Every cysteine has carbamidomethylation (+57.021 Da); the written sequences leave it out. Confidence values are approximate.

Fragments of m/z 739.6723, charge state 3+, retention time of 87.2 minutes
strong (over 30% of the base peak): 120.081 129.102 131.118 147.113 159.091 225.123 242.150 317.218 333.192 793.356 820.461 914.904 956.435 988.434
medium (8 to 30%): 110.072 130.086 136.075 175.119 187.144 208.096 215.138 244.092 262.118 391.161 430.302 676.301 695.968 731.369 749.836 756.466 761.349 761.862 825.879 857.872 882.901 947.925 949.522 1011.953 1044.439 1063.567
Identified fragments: y1 +K = 147.113; y2 +W = 333.192; y11²⁺ = 676.301; y12²⁺ +F = 749.836; y13²⁺ +S = 793.356; y14²⁺ +E = 857.872; y15²⁺ +N = 914.904; y16²⁺ +F = 988.434; b2 +IQ = 242.150; y1-H2O = 129.102; y1-NH3 = 130.086; y14-CH4SO²⁺ = 825.879; y15-CH4SO²⁺ = 882.901; y16-CH4SO²⁺ = 956.435; b2-NH3 = 225.123; internal NE = 244.092; internal FN = 262.118; internal FNE = 391.161; F immonium = 120.081; W immonium = 159.091
Plausible peptides:
- IQFNESFAEM[+15.9949]NRGTNEWK: 90%
Mods: oxidation on M10 | Molecular formula: C96H141N27O32S | Theoretical neutral mass: 2215.9957 Da | Error: -0.3 ppm | Explained intensity: 64% | Backbone bonds with an ion: 8 of 17 | Protein match: Cytochrome c oxidase subunit 4 isoform 1, mitochondrial (Cox4i1, P19783) | Organism: Mus musculus | Neutral mass: 2215.995 Da | Order not shown by the fragments: I1-Q2, A8-E16

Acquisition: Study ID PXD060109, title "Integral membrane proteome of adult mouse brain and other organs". The sample was prepared from Mus musculus. Sample conditions: genotype: wild type; material: heart; extract: integral membrane fraction (carbonate-extracted); time: adult. Cleaved with trypsin.